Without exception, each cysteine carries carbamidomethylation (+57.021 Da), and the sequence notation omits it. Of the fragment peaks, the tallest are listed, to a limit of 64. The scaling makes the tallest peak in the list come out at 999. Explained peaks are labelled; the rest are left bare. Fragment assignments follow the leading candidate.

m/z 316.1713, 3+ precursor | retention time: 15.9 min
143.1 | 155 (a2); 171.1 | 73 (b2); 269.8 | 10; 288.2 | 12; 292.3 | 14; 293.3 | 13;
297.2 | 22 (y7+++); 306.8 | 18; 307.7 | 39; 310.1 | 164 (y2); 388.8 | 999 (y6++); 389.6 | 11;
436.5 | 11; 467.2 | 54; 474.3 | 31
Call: GITHIDYK (confidence 0.70) or another sequence or form (confidence 0.30)
Measured neutral mass: 945.492 Da

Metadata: Material from Bacillus subtilis subsp. subtilis str. 168 was analysed. Recorded for this sample: strain: 168 trp+; material: cells (intracellular proteins); extract: Lys-C digest; method: LTQ Orbitrap Elite, CID. Precursors were fragmented using CID. MS2 resolution: low (0.5 m/z tolerance).